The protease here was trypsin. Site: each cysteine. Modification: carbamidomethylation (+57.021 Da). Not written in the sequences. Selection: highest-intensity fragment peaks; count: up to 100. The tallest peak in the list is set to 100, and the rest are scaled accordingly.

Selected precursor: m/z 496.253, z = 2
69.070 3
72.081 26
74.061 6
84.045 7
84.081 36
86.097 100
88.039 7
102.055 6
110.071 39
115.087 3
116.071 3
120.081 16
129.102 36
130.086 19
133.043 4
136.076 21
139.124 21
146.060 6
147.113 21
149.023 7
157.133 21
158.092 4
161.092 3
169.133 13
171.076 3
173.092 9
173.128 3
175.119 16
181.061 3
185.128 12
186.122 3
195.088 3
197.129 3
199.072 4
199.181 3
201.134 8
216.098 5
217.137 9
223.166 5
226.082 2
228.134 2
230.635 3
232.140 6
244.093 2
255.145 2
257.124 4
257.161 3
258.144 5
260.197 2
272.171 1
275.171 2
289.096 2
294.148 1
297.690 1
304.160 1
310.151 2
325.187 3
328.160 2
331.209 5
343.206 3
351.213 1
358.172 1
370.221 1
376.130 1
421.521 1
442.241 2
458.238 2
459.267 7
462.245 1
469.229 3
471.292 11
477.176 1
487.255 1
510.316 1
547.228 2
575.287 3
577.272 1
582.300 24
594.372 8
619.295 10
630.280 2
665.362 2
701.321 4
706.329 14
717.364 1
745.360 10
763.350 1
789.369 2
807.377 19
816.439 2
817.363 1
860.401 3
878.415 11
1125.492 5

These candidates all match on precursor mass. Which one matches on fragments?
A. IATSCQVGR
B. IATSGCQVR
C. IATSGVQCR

A fits best. Per candidate, the matched b and y ions number 10 for A, 7 for B and 7 for C.

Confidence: high, 99%
Annotation: 175.119 = y1+, 232.140 = y2+, 331.209 = y3+, 459.267 = y4+, 619.295 = y5+, 310.151 = y5++, 706.329 = y6+, 807.377 = y7+, 878.415 = y8+, 185.128 = b2+, 158.092 = y1-NH3+, 442.241 = y4-NH3+, 789.369 = y7-H2O+, 860.401 = y8-H2O+, 157.133 = a2+, 376.130 = int(SCQ), 477.176 = int(TSCQ), 72.081 = immonium V, 74.061 = immonium T, 84.045 = immonium Q-NH3, 86.097 = immonium L/I, 133.043 = immonium C(cam)